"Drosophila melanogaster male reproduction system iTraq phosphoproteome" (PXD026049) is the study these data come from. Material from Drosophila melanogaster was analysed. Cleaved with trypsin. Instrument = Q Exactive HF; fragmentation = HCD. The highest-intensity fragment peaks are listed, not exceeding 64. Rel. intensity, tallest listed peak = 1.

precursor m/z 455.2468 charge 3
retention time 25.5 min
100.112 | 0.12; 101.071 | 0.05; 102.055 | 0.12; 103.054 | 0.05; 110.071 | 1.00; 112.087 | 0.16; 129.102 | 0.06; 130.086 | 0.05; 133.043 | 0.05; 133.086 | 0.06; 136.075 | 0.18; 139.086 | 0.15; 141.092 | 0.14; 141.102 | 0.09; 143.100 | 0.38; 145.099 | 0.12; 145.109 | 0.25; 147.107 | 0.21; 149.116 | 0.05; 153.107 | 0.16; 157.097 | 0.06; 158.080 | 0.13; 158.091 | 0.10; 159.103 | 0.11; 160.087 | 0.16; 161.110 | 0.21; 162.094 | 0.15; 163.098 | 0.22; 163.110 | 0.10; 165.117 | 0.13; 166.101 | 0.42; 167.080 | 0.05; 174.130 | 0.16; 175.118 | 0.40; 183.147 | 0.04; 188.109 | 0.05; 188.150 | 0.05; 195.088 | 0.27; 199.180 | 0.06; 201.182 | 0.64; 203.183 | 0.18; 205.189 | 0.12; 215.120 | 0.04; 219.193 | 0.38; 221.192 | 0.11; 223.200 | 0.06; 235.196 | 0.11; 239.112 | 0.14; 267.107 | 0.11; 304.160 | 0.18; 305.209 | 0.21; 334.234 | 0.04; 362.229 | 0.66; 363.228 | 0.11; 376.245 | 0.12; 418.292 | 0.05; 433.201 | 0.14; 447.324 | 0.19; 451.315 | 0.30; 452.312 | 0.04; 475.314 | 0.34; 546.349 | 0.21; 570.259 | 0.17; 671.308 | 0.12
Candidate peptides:
#1 (itraq8)-GLAFTHEER	very strong, 99%
Chemical formula: C53[13C]7H94N17[15N]O18 | Calculated mass: 1362.7199 Da | Mass error: -0.9 ppm | Bonds covered: 8 of 8 | Order not fixed by the main ion series: none
Fragment annotation: y1 175.118; y2 304.160; y3 433.201; y4 570.259; y5 671.308; b1 362.229; b2 475.314; b3 546.349; y1-NH3 158.091; a1 334.234; a2 447.324; imm E 102.055; imm H 110.071; imm R-NH3 112.087; whole tag 305.209